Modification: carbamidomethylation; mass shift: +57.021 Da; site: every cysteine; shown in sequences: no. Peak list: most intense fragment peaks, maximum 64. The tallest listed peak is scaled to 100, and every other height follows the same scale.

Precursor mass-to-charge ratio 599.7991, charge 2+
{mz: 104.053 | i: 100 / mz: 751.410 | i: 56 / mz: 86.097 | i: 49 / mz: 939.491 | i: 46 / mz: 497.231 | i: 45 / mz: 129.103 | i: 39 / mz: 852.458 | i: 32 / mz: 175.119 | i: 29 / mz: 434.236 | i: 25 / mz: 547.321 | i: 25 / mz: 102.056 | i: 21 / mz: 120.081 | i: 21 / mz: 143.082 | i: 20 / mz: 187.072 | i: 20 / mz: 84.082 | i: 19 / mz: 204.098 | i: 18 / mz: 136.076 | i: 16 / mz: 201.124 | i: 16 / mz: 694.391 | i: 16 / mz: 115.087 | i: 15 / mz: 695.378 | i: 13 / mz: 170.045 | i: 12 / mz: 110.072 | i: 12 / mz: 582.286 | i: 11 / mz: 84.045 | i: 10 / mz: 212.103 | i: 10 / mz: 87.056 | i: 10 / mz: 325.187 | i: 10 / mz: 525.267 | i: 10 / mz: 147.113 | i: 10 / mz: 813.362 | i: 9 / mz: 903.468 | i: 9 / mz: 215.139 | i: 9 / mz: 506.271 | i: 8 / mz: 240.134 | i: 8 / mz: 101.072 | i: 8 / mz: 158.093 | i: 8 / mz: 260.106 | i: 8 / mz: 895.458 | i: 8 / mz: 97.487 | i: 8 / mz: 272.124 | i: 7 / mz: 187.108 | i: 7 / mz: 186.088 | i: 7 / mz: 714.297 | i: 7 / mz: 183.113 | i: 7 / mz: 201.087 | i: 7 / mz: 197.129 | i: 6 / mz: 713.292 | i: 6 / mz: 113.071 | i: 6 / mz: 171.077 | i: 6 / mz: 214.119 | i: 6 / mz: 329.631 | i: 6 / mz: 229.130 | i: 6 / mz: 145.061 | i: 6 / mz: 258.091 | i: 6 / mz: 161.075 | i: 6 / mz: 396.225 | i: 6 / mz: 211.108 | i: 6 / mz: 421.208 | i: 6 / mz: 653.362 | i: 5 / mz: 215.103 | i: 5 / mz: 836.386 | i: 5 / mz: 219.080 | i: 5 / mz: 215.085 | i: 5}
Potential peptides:
1. AGMSTGFISTAR [very strong]
Formula: C50H83N15O17S
Calculated mass: 1197.5812 Da
Precursor mass error: +2.0 ppm
Explained intensity: 47%
Bond coverage: 7 of 11
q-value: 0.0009
Precursor neutral mass: 1197.584 Da
Order not fixed by the main ion series: A1-M3, S9-A11
What each peak is:
- 104.053: immonium M
- 751.410: y7
- 86.097: immonium L/I
- 939.491: y9
- 852.458: y8
- 175.119: y1
- 434.236: y4
- 547.321: y5
- 120.081: immonium F
- 201.124: int. IS
- 694.391: y6
- 101.072: a2
- 158.093: y1-NH3
- 260.106: b3
- 183.113: int. IS-H2O
- 229.130: y2-NH3
- 219.080: int. MS

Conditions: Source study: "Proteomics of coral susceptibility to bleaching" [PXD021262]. Experimental condition: organism: Montipora capitata; material: coral tissue and skeletal matrix. Enzyme used for proteolysis: trypsin. Instrument = Q Exactive; fragmentation = HCD.